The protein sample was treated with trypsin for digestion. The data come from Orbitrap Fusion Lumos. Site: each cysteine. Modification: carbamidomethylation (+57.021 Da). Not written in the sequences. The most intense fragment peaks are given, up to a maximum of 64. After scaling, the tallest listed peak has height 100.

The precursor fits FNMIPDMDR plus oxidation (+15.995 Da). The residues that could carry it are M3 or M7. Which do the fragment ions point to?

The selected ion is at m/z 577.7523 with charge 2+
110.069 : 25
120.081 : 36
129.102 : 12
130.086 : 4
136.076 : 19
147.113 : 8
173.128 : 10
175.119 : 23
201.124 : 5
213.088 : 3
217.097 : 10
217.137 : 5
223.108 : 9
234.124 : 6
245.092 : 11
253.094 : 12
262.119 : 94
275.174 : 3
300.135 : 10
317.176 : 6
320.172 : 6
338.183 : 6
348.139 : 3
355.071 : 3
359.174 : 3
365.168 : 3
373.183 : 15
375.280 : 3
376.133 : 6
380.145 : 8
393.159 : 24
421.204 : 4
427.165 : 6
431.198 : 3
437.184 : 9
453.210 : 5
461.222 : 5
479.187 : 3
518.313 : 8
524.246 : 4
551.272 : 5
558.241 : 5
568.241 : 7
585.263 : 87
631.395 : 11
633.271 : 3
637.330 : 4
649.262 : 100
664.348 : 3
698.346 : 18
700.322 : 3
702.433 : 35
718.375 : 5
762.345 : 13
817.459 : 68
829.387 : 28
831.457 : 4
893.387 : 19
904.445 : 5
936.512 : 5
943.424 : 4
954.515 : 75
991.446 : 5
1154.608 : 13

The residue carrying it is M7: FNMIPDM[+15.9949]DR. The modification must be on M7, not on M3, to fit b3 at 393.159, y5 at 649.262 and y6 at 762.345.

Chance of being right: 99%
Fragment ions:
* 120.081 = imm(F)
* 175.119 = y1
* 234.124 = a2
* 245.092 = b2-NH3
* 262.119 = b2
* 359.174 = int(NMI)
* 365.168 = a3
* 373.183 = y3-CH4SO
* 376.133 = b3-NH3
* 393.159 = b3
* 437.184 = y3
* 585.263 = y5-CH4SO
* 649.262 = y5
* 698.346 = y6-CH4SO
* 762.345 = y6
* 829.387 = y7-CH4SO
* 893.387 = y7
Apparently also in the isolation window: SLHDAIMIVR (2+, m/z 577.82): b2 201.124, b3 338.183, b4 453.210, y4 518.313, b5 524.246, y5 631.395, b6 637.330, y6 702.433, y7 817.459, y8 954.515